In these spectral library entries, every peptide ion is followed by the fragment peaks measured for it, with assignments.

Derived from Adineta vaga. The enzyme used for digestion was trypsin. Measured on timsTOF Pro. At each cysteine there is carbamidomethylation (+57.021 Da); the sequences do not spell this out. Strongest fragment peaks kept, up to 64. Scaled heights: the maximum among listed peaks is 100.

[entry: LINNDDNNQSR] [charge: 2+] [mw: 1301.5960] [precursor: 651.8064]
idx | Mass | height | Ion
---: | ---: | ---: | ---:
1 | 1076.436 | 100 | y9
2 | 848.349 | 52 | y7
3 | 733.323 | 42 | y6
4 | 962.395 | 36 | y8
5 | 618.295 | 27 | y5
6 | 1059.414 | 25 | y9-NH3
7 | 538.721 | 25 | y9++
8 | 504.251 | 17 | y4
9 | 530.208 | 16 | y9-NH3++
10 | 262.151 | 15 | y2
11 | 643.300 | 13 | 
12 | 1087.408 | 12 | 
13 | 522.195 | 9 | 
14 | 586.758 | 9 | 
15 | 500.690 | 8 | 
16 | 643.344 | 8 | 
17 | 1200.487 | 7 | 
18 | 603.758 | 7 | 
19 | 228.180 | 7 | 
20 | 473.684 | 7 | 
21 | 341.221 | 7 | b3
22 | 945.370 | 7 | y8-NH3
23 | 666.323 | 6 | 
24 | 642.836 | 6 | 
25 | 212.071 | 6 | 
26 | 1042.384 | 6 | 
27 | 543.720 | 6 | 
28 | 973.373 | 6 | 
29 | 199.183 | 5 | a2
30 | 716.287 | 5 | 
31 | 1172.485 | 5 | y10-NH3
32 | 613.960 | 5 | 
33 | 344.120 | 5 | internal NND
34 | 832.913 | 5 | 
35 | 571.303 | 4 | 
36 | 397.674 | 4 | 
37 | 643.263 | 4 | 
38 | 523.268 | 4 | 
39 | 618.323 | 4 | 
40 | 1190.514 | 4 | 
41 | 487.152 | 4 | 
42 | 849.335 | 4 | 
43 | 373.184 | 4 | y3-NH3
44 | 579.252 | 4 | 
45 | 195.044 | 4 | 
46 | 578.233 | 4 | 
47 | 642.804 | 4 | prec-H2O++
48 | 264.171 | 4 | 
49 | 653.794 | 4 | 
50 | 538.169 | 4 | 
51 | 521.203 | 4 | 
52 | 1089.419 | 4 | 
53 | 540.222 | 4 | 
54 | 601.804 | 4 | 
55 | 620.291 | 4 | 
56 | 671.326 | 4 | 
57 | 630.276 | 4 | 
58 | 419.222 | 4 | 
59 | 976.433 | 4 | 
60 | 473.189 | 3 | y8-NH3++
61 | 989.340 | 3 | 
62 | 461.085 | 3 | 
63 | 606.719 | 3 | 
64 | 626.771 | 3 | 
END
Confidence: secure

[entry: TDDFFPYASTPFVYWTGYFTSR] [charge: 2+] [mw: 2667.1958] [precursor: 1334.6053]
idx | Mass | height | Ion
---: | ---: | ---: | ---:
1 | 626.246 | 100 | b5
2 | 1021.987 | 68 | y17++
3 | 957.397 | 53 | b8
4 | 479.178 | 40 | b4
5 | 1044.435 | 35 | b9
6 | 510.265 | 29 | y4
7 | 598.250 | 26 | a5
8 | 1017.474 | 26 | y8
9 | 1336.676 | 24 | 
10 | 831.397 | 23 | y7
11 | 1180.540 | 20 | y9
12 | 886.367 | 18 | b7
13 | 731.357 | 18 | 
14 | 608.232 | 18 | b5-H2O
15 | 1095.518 | 18 | y18++
16 | 1128.474 | 15 | 
17 | 451.181 | 15 | a4
18 | 730.342 | 15 | 
19 | 1145.481 | 14 | b10
20 | 332.112 | 12 | b3
21 | 792.320 | 10 | 
22 | 842.495 | 10 | 
23 | 1326.589 | 10 | 
24 | 1523.745 | 9 | y12
25 | 502.234 | 9 | 
26 | 363.200 | 9 | y3
27 | 1109.454 | 9 | 
28 | 1279.611 | 8 | y10
29 | 1337.643 | 8 | 
30 | 419.191 | 8 | internal PYAS
31 | 723.299 | 8 | b6
32 | 1127.472 | 8 | b10-H2O
33 | 1326.115 | 8 | prec-NH3++
34 | 661.288 | 7 | 
35 | 378.132 | 7 | internal DDF
36 | 249.124 | 7 | internal FT
37 | 858.367 | 7 | a7
38 | 730.361 | 7 | y6
39 | 628.261 | 7 | 
40 | 581.240 | 7 | 
41 | 1337.198 | 7 | 
42 | 333.163 | 6 | 
43 | 1489.674 | 6 | 
44 | 511.278 | 6 | 
45 | 419.147 | 6 | 
46 | 1100.494 | 6 | 
47 | 262.153 | 6 | y2
48 | 401.185 | 6 | 
49 | 649.244 | 5 | 
50 | 1181.514 | 5 | 
51 | 1317.085 | 5 | 
52 | 670.291 | 5 | 
53 | 939.398 | 5 | b8-H2O
54 | 1239.555 | 5 | 
55 | 364.169 | 5 | 
56 | 810.342 | 5 | 
57 | 504.272 | 5 | 
58 | 1117.497 | 5 | 
59 | 797.313 | 5 | 
60 | 1169.064 | 5 | y19++
61 | 530.305 | 5 | 
62 | 683.271 | 5 | 
63 | 1390.625 | 4 | 
64 | 622.261 | 4 | 
END
Confidence: secure

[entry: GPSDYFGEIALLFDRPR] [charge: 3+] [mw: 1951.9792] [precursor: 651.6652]
idx | Mass | height | Ion
---: | ---: | ---: | ---:
1 | 717.900 | 100 | y12++ M+1
2 | 643.863 | 99 | y11++
3 | 899.959 | 98 | y15++
4 | 856.950 | 72 | 
5 | 717.402 | 66 | y12++
6 | 798.931 | 59 | y13++
7 | 856.443 | 27 | y14++
8 | 786.426 | 26 | y6-NH3
9 | 428.275 | 25 | y3
10 | 673.346 | 25 | y5-NH3
11 | 357.137 | 21 | b4
12 | 640.328 | 20 | 
13 | 970.544 | 14 | y8-NH3
14 | 492.212 | 13 | a5
15 | 648.860 | 13 | 
16 | 520.202 | 13 | b5
17 | 615.355 | 12 | y10++
18 | 633.004 | 12 | 
19 | 618.314 | 11 | 
20 | 348.117 | 11 | 
21 | 245.135 | 11 | 
22 | 857.968 | 10 | 
23 | 457.164 | 10 | 
24 | 459.202 | 10 | 
25 | 905.463 | 9 | 
26 | 475.179 | 9 | 
27 | 538.283 | 9 | 
28 | 384.721 | 9 | 
29 | 492.288 | 9 | 
30 | 419.232 | 8 | 
31 | 570.319 | 8 | 
32 | 916.538 | 8 | y7
33 | 987.557 | 8 | y8
34 | 946.558 | 8 | 
35 | 903.382 | 8 | 
36 | 934.468 | 8 | 
37 | 633.663 | 8 | 
38 | 638.799 | 8 | 
39 | 860.196 | 8 | 
40 | 869.438 | 8 | 
41 | 550.830 | 8 | y9++
42 | 900.932 | 8 | 
43 | 835.355 | 8 | 
44 | 373.149 | 7 | 
45 | 690.366 | 7 | y5
46 | 799.468 | 7 | 
47 | 553.272 | 7 | 
48 | 910.461 | 7 | 
49 | 474.194 | 7 | 
50 | 892.459 | 7 | 
51 | 552.336 | 7 | 
52 | 731.430 | 7 | 
53 | 507.213 | 7 | 
54 | 468.189 | 7 | 
55 | 639.653 | 7 | 
56 | 900.494 | 7 | 
57 | 339.122 | 7 | 
58 | 776.274 | 7 | 
59 | 804.450 | 7 | 
60 | 358.147 | 6 | 
61 | 494.290 | 6 | y8++
62 | 632.549 | 6 | 
63 | 553.190 | 6 | 
64 | 410.257 | 6 | 
END
Confidence: secure